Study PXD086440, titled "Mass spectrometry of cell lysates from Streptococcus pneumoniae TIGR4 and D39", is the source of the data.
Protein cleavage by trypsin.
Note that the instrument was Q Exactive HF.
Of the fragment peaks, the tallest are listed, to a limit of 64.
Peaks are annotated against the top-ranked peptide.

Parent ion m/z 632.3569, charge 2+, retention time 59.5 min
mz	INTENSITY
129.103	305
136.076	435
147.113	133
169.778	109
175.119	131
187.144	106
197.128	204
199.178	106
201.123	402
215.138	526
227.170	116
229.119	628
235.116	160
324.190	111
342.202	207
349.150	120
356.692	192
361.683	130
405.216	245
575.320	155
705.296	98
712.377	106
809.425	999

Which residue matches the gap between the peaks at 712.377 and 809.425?
Taking the difference yields 97.048, in agreement with proline (P), residue mass 97.053.

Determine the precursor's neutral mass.
The neutral mass is 1262.699 Da, from (m/z − 1.00728) × 2.

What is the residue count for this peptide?
Number of residues: 11.

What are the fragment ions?
175.119 [y1 +R], 405.216 [y3 +TE], 575.320 [y5 +GL], 712.377 [y6 +H], 356.692 [y6 2+], 809.425 [y7 +P], 229.119 [b2 +EV], 342.202 [b3 +L], 324.190 [b3-H2O], 201.123 [a2], 187.144 [internal LT-CO], 197.128 [internal LT-H2O], 215.138 [internal LT]

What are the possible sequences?
  EVLLPHGLTER: confident

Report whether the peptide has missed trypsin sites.
No, none.